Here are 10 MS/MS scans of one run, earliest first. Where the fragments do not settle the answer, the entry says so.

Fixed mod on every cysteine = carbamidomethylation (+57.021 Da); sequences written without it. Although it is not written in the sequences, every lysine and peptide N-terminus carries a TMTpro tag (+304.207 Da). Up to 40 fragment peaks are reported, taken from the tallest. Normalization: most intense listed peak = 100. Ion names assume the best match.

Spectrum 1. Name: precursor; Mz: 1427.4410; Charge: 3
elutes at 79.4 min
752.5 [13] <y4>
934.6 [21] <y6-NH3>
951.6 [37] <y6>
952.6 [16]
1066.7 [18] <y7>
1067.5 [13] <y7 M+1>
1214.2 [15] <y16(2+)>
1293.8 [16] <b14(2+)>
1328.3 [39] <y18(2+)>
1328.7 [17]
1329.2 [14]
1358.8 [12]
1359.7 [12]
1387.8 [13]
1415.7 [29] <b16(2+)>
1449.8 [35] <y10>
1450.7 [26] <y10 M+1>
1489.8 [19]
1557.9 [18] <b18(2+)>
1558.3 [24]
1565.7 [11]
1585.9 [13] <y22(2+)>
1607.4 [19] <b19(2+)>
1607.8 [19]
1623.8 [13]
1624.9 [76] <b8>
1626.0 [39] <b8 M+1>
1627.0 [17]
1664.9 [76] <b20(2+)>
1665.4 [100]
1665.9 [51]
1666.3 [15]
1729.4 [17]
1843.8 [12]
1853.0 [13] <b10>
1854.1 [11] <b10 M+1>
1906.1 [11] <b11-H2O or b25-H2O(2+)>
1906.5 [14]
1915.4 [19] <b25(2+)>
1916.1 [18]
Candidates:
#1 GKWERPFDVEATKEEDFHVDQATTVK picked at isotope +1 (prob. 0.80)
#2 GKWERPFDVEATKEEDFHVDQ[Deamidated]ATTVK (prob. 0.10)
Neutral mass: 4279.301 Da (M+1 peak)

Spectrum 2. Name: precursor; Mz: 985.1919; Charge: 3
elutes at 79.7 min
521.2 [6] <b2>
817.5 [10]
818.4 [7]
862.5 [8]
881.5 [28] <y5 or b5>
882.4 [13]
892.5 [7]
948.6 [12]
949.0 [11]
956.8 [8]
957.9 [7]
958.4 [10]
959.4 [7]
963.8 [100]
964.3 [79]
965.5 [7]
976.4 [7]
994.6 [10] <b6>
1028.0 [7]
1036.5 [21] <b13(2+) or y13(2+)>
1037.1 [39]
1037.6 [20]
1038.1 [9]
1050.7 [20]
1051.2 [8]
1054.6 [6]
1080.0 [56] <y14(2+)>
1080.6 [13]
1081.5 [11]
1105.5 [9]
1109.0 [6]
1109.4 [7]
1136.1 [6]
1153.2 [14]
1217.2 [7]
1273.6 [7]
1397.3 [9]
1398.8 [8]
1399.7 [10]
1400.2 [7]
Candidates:
#1 TDCLSLPSFENAKPM[Oxidation]GEK picked at isotope +1 (prob. 0.75)
Neutral mass: 2952.554 Da (M+1 peak)

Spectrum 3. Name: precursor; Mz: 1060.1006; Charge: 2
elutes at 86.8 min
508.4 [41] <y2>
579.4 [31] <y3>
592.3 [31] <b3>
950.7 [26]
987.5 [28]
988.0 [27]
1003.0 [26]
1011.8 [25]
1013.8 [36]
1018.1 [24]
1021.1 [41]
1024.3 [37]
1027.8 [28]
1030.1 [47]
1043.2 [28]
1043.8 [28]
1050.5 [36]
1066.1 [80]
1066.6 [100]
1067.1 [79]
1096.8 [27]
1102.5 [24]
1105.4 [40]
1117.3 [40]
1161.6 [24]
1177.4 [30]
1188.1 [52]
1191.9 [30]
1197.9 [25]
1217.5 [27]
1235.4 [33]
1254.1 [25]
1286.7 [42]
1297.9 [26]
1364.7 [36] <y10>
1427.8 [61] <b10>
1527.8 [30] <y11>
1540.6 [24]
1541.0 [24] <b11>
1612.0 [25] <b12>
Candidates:
#1 SSIYSQTENLIAGK (prob. 0.40)
Neutral mass: 2118.187 Da

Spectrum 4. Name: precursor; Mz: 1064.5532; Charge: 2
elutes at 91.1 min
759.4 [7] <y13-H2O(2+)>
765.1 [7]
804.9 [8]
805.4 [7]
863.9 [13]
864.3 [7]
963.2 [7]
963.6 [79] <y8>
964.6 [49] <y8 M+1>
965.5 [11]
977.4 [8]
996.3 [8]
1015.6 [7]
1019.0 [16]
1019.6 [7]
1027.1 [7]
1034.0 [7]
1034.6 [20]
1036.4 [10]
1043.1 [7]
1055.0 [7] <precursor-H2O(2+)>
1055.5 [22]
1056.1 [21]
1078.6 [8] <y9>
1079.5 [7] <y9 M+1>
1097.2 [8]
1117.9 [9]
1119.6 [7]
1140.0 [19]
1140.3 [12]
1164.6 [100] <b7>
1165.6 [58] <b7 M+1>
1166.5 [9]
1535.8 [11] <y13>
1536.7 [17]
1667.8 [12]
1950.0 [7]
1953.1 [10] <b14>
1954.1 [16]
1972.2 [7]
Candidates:
#1 RMPCAEDYLSVVLNR picked at isotope +1 (prob. 0.45)
#2 RMPCAEDYLSVVLN[Deamidated]R (prob. 0.15)
Neutral mass: 2127.092 Da (M+1 peak)

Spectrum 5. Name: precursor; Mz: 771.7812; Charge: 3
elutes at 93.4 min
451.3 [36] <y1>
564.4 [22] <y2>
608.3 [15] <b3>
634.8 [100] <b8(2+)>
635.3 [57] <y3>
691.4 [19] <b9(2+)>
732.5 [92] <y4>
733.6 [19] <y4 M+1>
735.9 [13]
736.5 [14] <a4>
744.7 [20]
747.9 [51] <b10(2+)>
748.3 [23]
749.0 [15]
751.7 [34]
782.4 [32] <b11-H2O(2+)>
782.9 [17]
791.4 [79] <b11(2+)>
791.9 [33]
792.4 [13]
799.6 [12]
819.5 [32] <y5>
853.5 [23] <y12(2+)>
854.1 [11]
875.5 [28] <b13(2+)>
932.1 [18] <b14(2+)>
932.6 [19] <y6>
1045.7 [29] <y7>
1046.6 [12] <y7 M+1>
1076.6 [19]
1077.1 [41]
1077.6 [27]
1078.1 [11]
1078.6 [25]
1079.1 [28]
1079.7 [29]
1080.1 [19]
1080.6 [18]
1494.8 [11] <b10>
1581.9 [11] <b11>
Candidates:
#1 STDRLEFDLLSPAIK (prob. 0.99)
Modified residues: only the fixed ones; Molecular formula: C92[13C]14H175N21[15N]4O31; Theoretical neutral mass: 2312.3237 Da; Bond coverage: 8 of 14; Neutral mass: 2312.322 Da; Peptide ends: one end was not made by the enzyme; Residues whose order the peaks leave open: S1-D3, R4-D8

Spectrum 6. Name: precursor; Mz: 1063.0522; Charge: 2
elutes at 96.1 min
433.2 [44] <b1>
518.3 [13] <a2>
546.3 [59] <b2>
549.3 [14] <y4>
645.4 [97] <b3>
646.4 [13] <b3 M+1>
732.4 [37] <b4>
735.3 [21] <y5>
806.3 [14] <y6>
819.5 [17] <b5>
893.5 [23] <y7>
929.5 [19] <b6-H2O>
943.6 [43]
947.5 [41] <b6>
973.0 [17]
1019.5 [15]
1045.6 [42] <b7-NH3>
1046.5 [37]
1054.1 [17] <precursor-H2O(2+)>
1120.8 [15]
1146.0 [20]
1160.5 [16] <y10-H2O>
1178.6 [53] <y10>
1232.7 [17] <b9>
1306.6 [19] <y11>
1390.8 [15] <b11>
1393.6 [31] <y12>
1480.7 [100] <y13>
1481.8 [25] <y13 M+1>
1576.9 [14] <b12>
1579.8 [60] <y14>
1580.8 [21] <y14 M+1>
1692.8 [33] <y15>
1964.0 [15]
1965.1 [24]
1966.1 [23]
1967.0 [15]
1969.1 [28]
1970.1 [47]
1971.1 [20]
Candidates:
#1 QIVSSQN[Deamidated]GLSAWTSWR (prob. 0.85)
Modified residues: deamidation on N7; Molecular formula: C88[13C]7H146N24[15N]2O29; Theoretical neutral mass: 2124.0925 Da; Bond coverage: 10 of 15; Source protein: Lysozyme E (SPACA5, F7FWH5); Neutral mass: 2124.090 Da; Residues whose order the peaks leave open: N7-L9, T13-R16

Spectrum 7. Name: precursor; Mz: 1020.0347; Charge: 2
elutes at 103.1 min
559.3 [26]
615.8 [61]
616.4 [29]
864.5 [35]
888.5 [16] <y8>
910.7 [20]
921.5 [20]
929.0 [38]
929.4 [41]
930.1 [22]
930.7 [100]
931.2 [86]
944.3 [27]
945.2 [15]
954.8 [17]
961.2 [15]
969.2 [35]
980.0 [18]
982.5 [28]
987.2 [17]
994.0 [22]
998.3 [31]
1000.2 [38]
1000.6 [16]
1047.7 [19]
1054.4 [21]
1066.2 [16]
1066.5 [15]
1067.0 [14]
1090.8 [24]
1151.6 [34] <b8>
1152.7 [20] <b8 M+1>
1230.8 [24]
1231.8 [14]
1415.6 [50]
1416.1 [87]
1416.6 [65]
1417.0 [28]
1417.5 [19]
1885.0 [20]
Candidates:
#1 FSLESLGISSLQTSEH (prob. 0.40)
Neutral mass: 2038.055 Da

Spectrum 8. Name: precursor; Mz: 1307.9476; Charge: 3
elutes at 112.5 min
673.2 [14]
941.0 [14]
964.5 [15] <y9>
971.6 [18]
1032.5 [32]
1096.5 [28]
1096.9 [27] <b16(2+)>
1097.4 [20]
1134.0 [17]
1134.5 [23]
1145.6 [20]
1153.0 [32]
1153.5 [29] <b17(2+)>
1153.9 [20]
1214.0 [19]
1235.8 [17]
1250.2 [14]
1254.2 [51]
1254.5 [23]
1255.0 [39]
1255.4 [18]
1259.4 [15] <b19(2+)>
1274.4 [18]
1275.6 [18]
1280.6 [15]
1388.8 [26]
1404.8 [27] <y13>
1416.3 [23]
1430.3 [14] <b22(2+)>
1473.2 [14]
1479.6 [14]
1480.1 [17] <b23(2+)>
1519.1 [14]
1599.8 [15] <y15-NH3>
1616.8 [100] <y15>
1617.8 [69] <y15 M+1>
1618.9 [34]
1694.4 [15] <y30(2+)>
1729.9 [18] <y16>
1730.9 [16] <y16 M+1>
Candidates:
#1 MVFYIEACESGSMMN[Deamidated]HLPDNINVYATTAANPR (prob. 0.30)
#2 MVFYIEACESGSMMNHLPDNINVYATTAANPR picked at isotope +1 (prob. 0.10)
Neutral mass: 3920.821 Da

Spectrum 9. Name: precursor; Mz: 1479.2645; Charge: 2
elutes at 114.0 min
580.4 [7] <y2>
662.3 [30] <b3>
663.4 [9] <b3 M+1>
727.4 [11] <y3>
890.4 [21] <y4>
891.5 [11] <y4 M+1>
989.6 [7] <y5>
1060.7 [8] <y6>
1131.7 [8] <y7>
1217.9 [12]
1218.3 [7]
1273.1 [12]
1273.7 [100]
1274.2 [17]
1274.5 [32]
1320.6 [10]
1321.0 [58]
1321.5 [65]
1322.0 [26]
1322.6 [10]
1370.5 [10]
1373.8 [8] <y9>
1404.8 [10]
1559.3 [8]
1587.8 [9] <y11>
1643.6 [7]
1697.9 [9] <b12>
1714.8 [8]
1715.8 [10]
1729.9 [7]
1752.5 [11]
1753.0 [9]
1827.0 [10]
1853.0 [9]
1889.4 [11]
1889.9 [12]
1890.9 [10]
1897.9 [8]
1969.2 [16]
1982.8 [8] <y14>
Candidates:
#1 ELDPTNMTYITNQAAVYFEK picked at isotope +1 (prob. 0.50)
#2 ELDPTN[Deamidated]MTYITNQAAVYFEK (prob. 0.40)
Neutral mass: 2956.514 Da (M+1 peak)

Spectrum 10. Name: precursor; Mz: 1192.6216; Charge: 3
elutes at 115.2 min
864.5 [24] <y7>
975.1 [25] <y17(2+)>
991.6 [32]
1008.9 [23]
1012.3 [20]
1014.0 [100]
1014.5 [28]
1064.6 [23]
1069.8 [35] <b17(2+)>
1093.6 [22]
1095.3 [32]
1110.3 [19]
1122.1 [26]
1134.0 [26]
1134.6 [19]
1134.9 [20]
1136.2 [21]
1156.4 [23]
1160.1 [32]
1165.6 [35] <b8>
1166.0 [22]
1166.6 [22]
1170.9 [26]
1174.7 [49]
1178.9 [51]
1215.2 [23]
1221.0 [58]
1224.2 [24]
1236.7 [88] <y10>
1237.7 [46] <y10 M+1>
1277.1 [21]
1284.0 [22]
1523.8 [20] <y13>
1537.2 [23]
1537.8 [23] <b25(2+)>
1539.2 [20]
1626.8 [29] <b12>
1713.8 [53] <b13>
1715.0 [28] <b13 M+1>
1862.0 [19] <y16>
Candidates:
#1 FSSPTLDLQGEFSPLQSSLPCDIHLVNLR picked at isotope +1 (prob. 0.80)
Neutral mass: 3574.843 Da (M+1 peak)

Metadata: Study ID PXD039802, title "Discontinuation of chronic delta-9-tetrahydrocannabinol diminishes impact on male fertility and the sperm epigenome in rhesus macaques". Sample species: Macaca mulatta. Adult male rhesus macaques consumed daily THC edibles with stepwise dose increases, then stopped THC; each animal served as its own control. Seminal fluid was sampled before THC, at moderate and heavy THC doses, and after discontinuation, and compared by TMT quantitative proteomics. The sample: run type: fraction series; material: seminal fluid; mixed conditions: pre-THC, moderate THC, heavy THC and post-discontinuation samples plus pooled reference. Peptides were produced with trypsin as the protease. Measurements were performed with Orbitrap Fusion as the instrument. Fragments were measured at unit resolution, so match them within 0.5 m/z.